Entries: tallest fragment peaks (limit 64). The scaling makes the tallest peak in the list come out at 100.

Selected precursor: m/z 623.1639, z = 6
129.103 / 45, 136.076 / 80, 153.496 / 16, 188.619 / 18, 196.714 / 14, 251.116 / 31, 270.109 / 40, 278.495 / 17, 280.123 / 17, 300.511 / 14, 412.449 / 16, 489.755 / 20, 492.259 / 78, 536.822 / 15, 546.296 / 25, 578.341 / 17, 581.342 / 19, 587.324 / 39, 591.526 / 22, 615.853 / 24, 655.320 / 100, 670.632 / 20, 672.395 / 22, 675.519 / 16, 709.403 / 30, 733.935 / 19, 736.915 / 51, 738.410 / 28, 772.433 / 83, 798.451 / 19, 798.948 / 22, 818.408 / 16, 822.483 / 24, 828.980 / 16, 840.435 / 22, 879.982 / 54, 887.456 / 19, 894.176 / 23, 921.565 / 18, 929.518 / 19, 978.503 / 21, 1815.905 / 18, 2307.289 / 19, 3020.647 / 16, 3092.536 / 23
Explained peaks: 578.341 [y4], 840.435 [y6 +FD], 733.935 [y12(2+)], 798.451 [y13(2+) +E], 879.982 [y14(2+) +Y], 929.518 [y15(2+) +V], 251.116 [b2 +(+42.01)-AH], 492.259 [b4 +LQ], 655.320 [b5 +Y], 818.408 [b14(2+)], 129.103 [y1-H2O], 270.109 [internal-PGD], 581.342 [internal-PRLVD], 709.403 [internal-PRLVDQ], 136.076 [imm Y], 798.948 [y13(2+) M+1]
Putative peptide: (+42.01)-AHLQYMPGDPRLVDQLVYELKSKGIFDQFRK
Probability correct: 90%
PTMs: acetylation on the N-terminus
Chemical formula: C171H265N45O47S
Calculated monoisotopic mass: 3732.9450 Da
Error: -1.4 ppm
Matched intensity: 48%
Species: Trichoplusia ni
Observed mass: 3732.940 Da

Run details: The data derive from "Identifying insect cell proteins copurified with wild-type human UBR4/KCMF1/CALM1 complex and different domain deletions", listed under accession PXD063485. Taxonomy: Trichoplusia ni. Sample details: strain: High Five cells; material: purified recombinant human UBR4/KCMF1/CALM1 complex with copurified insect proteins; extract: HisTrap affinity and size-exclusion purification. Cleaved with Asp-N. Recorded with HCD fragmentation (instrument: Orbitrap Exploris 480).